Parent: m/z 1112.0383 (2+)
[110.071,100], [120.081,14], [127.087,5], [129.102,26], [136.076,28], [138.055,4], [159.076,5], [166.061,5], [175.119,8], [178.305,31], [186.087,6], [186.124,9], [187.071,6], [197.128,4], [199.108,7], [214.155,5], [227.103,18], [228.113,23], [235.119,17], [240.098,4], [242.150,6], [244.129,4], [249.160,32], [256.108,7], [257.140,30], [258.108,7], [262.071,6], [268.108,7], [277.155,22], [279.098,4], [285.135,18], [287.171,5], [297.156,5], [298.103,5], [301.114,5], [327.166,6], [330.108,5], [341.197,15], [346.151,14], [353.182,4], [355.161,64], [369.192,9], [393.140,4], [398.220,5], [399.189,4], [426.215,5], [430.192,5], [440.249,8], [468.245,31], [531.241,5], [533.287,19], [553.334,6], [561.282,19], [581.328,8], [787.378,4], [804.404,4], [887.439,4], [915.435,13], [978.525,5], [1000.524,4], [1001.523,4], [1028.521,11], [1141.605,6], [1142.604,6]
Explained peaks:
mz,ion
277.155,b2
561.282,b4
787.378,b6
915.435,b7
1028.521,b8
1141.605,b9
279.098,y2-NH3
393.140,y3-NH3
249.160,a2
533.287,a4
887.439,a7
1000.524,a8
258.108,int(DAA)
287.171,int(TGK)
355.161,int(PEQ)
398.220,int(LFH)
430.192,int(GKED)
468.245,int(PEQL)
581.328,int(PEQLI)
110.071,imm(H)
120.081,imm(F)
136.076,imm(Y)
1001.523,a8 isotope
1142.604,b9 isotope
Best match: YLFHPEQLITGKEDAANNY
Match confidence: moderate
Precursor neutral mass: 2222.062 Da

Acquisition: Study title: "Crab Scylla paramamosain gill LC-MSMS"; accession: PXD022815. The sample is from Scylla paramamosain. Proteins were proteolysed with trypsin. Instrument and fragmentation method: Orbitrap Fusion Lumos, HCD.